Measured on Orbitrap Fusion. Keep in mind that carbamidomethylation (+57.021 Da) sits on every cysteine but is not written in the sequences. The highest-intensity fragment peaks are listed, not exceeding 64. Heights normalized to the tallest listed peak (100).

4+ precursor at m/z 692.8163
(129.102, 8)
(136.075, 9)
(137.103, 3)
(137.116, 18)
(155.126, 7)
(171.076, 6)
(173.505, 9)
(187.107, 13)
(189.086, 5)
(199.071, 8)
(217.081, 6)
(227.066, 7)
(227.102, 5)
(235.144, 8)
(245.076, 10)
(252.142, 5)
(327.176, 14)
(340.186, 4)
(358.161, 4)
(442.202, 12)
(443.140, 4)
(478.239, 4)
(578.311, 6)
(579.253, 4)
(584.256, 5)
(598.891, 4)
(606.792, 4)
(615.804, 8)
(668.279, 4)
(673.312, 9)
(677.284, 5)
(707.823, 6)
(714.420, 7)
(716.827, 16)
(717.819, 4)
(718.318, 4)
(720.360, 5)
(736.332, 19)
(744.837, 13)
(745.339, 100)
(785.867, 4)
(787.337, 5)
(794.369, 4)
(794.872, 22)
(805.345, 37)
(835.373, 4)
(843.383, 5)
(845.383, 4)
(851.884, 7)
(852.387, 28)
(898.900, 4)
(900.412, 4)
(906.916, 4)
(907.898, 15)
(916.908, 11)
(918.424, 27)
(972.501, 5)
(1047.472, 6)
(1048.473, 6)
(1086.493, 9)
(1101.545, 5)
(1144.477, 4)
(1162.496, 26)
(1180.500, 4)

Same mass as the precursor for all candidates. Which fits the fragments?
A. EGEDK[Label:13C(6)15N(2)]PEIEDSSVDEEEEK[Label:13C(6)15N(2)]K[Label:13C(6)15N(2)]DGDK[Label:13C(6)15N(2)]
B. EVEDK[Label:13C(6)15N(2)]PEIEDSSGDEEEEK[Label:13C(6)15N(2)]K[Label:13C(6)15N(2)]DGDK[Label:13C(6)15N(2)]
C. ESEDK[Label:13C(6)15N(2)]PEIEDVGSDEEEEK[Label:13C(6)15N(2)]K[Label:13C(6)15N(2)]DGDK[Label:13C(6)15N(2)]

ESEDK[Label:13C(6)15N(2)]PEIEDVGSDEEEEK[Label:13C(6)15N(2)]K[Label:13C(6)15N(2)]DGDK[Label:13C(6)15N(2)], option C. b and y ions matched to peaks: 10 for A, 13 for B and 17 for C.

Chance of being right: 99%
Ion assignments:
* 155.13 = y1
* 327.18 = y3
* 442.20 = y4
* 578.31 = y5
* 714.42 = y6
* 972.50 = y8
* 1101.55 = y9
* 615.80 = y10²⁺
* 673.31 = y11²⁺
* 716.83 = y12²⁺
* 745.34 = y13²⁺
* 794.87 = y14²⁺
* 852.39 = y15²⁺
* 916.91 = y16²⁺
* 1086.49 = y19²⁺
* 217.08 = b2
* 1180.50 = b10
* 137.12 = y1-H2O
* 252.14 = y2-H2O
* 606.79 = y10-H2O²⁺
* 707.82 = y12-H2O²⁺
* 736.33 = y13-H2O²⁺
* 785.87 = y14-H2O²⁺
* 843.38 = y15-H2O²⁺
* 907.90 = y16-H2O²⁺
* 199.07 = b2-H2O
* 443.14 = b4-H2O
* 579.25 = b5-H2O
* 677.28 = b6-NH3
* 805.35 = b7-H2O
* 918.42 = b8-H2O
* 1047.47 = b9-H2O
* 1162.50 = b10-H2O
* 189.09 = a2
* 227.07 = internal ED-H2O
* 227.10 = internal PE
* 245.08 = internal ED
* 340.19 = internal PEI
* 358.16 = internal IED
* 478.24 = internal EDK[Label:13C(6)15N(2)]P
* 584.26 = internal PEIED
* 1048.47 = b9-H2O M+1